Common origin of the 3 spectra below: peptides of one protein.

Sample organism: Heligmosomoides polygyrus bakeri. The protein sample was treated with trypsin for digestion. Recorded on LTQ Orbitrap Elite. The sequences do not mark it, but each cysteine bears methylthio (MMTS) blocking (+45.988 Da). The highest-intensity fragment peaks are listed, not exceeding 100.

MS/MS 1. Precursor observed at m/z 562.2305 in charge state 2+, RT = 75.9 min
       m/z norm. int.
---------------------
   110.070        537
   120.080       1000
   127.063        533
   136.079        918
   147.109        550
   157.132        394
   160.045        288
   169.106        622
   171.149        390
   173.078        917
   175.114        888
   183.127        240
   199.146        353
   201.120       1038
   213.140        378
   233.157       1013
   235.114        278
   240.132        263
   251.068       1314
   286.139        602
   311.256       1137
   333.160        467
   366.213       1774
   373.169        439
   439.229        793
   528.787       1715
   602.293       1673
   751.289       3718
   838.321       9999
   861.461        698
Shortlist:
1. GDISCYTYR, 99%
Peaks accounted for: 286.139 -> b3 | 373.169 -> b4 | 439.229 -> y3 | 602.293 -> y4 | 751.289 -> y5 | 838.321 -> y6

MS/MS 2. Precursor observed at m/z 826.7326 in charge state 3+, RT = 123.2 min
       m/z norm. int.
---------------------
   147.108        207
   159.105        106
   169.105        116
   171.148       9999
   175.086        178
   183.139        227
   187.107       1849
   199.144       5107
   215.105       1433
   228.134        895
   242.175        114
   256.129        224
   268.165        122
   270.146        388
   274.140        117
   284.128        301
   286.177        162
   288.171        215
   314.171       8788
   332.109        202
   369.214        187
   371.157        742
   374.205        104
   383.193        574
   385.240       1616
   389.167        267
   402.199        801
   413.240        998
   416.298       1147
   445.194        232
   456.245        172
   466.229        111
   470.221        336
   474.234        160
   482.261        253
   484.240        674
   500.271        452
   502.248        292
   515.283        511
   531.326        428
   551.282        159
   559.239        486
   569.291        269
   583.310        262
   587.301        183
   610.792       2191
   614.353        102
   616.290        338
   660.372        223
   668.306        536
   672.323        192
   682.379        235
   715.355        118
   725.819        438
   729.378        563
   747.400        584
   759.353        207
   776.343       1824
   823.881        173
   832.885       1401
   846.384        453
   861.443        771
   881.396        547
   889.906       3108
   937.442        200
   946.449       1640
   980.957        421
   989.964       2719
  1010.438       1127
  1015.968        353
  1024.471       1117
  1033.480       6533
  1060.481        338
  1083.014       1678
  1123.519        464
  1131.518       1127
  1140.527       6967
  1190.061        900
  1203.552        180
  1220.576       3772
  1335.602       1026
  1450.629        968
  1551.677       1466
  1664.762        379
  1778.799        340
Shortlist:
1. VVDVSSLNLTDDPLCNSEDLRK, 99%
Peaks accounted for: 171.148 -> a2 | 187.107 -> int VS | 199.144 -> b2 | 215.105 -> int VD | 228.134 -> int LN | 256.129 -> int VSS-H2O | 274.140 -> int VSS | 286.177 -> a3 | 314.171 -> b3 | 332.109 -> int TDD | 374.205 -> y6^2+ | 389.167 -> int DVSS | 402.199 -> int SSLN | 413.240 -> b4 | 416.298 -> y3 | 445.194 -> int LTDD | 482.261 -> b5-H2O | 500.271 -> b5 | 531.326 -> y4 | 569.291 -> b6-H2O | 587.301 -> b6 | 610.792 -> y10^2+ | 660.372 -> y5 | 668.306 -> y11^2+ | 682.379 -> b7-H2O | 725.819 -> y12^2+ | 747.400 -> y6 | 776.343 -> y13^2+ | 823.881 -> y14-H2O^2+ | 832.885 -> y14^2+ | 861.443 -> y7 | 881.396 -> y15-NH3^2+ | 889.906 -> y15^2+ | 937.442 -> y16-H2O^2+ | 946.449 -> y16^2+ | 980.957 -> y17-H2O^2+ | 989.964 -> y17^2+ | 1010.438 -> y8 | 1024.471 -> y18-H2O^2+ | 1033.480 -> y18^2+ | 1083.014 -> y19^2+ | 1123.519 -> y9 | 1131.518 -> y20-H2O^2+ | 1140.527 -> y20^2+ | 1190.061 -> y21^2+ | 1203.552 -> y10-NH3 | 1220.576 -> y10 | 1335.602 -> y11 | 1450.629 -> y12 | 1551.677 -> y13 | 1664.762 -> y14 | 1778.799 -> y15

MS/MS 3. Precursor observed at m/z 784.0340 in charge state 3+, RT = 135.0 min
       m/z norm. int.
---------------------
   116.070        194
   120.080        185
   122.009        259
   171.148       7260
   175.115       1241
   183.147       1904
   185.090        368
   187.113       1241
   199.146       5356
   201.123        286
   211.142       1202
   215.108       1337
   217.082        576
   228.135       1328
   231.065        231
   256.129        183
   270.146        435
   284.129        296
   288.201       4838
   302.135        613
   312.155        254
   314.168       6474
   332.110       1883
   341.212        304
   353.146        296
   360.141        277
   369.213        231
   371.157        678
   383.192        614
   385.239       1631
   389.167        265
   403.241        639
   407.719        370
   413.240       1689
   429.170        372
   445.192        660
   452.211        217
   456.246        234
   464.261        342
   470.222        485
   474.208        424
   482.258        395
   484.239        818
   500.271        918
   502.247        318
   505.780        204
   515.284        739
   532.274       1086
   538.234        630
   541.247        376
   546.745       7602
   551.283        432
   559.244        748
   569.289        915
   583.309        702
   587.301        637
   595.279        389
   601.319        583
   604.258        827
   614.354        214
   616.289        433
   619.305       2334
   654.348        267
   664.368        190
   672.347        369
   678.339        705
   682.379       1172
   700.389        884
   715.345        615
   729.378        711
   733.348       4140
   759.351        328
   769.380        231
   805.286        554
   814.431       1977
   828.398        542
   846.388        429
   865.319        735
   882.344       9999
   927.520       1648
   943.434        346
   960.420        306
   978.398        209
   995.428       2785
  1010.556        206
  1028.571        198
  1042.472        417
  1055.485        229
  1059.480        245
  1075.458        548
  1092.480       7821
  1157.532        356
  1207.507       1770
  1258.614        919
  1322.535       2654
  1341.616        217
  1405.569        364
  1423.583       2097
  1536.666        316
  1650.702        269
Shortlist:
1. VVDVSSLNLTDDPLCNSEDLR, 99%
Peaks accounted for: 171.148 -> a2 | 199.146 -> b2 | 201.123 -> int SL | 211.142 -> int PL | 217.082 -> int TD | 228.135 -> int LN | 288.201 -> y2 | 302.135 -> int DVS | 314.168 -> b3 | 332.110 -> int TDD | 360.141 -> int PLC | 389.167 -> int DVSS | 413.240 -> b4 | 445.192 -> int LTDD | 482.258 -> b5-H2O | 500.271 -> b5 | 532.274 -> y4 | 538.234 -> y9-NH3^2+ | 546.745 -> y9^2+ | 569.289 -> b6-H2O | 587.301 -> b6 | 604.258 -> y10^2+ | 619.305 -> y5 | 682.379 -> b7-H2O | 700.389 -> b7 | 733.348 -> y6 | 814.431 -> b8 | 865.319 -> y7-NH3 | 882.344 -> y7 | 927.520 -> b9 | 960.420 -> y17-H2O^2+ | 978.398 -> y8-NH3 | 995.428 -> y8 | 1010.556 -> b10-H2O | 1028.571 -> b10 | 1075.458 -> y9-NH3 | 1092.480 -> y9 | 1207.507 -> y10 | 1258.614 -> b12 | 1322.535 -> y11 | 1405.569 -> y12-H2O | 1423.583 -> y12 | 1536.666 -> y13 | 1650.702 -> y14

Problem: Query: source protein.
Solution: Ground-like domain-containing protein (HPBE_LOCUS9714, A0A183FPX0).

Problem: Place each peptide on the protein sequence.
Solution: VVDVSSLNLTDDPLCNSEDLR (61-81), VVDVSSLNLTDDPLCNSEDLRK (61-82), GDISCYTYR (168-176).

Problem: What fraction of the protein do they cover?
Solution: 31 of 178 residues (17%).